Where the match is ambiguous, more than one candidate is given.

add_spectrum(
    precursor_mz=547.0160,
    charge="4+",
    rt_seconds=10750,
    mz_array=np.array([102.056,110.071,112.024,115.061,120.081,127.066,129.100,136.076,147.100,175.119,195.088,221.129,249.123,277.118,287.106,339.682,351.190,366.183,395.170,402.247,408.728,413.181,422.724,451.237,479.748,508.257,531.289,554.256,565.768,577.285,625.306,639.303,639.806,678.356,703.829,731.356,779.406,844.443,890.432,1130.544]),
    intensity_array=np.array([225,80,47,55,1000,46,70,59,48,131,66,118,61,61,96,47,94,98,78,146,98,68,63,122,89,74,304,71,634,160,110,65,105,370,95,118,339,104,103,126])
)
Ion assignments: 102.06 [immonium E]; 110.07 [immonium H]; 120.08 [immonium F]; 175.12 [y1]; 195.09 [b2]; 221.13 [internal TF-28]; 249.12 [internal TF]; 277.12 [internal FE]; 339.68 [y5^2+]; 351.19 [b3]; 366.18 [b7^2+]; 402.25 [y3]; 422.72 [b8^2+]; 451.24 [b9^2+]; 479.75 [b10^2+]; 508.26 [b11^2+]; 531.29 [y4]; 565.77 [b12^2+]; 577.29 [b5]; 639.30 [b13^2+]; 678.36 [y5]; 703.83 [b14^2+]; 731.36 [b7]; 779.41 [y6]; 844.44 [b8]; 890.43 [y7-18]; 1130.54 [b12]
Call: GHRPEPGLGGGDFETFENLR
Reliability: 0.99
Lower-ranked matches: none in contention
Mods: none
Chemical formula: C95H141N29O31
Calculated monoisotopic mass: 2184.0348 Da
Cleavages seen: 15 of 19
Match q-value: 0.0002
Source protein: Mucin-5B (MUC5B, Q9HC84)
Residues: 1346-1365
Precursor neutral mass: 2184.035 Da
Cleavage: one end was not made by the enzyme

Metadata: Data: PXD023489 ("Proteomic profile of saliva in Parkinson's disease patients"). Taxon: Homo sapiens. Sample conditions: material: saliva. Protein cleavage by trypsin. Acquisition instrument: Q Exactive.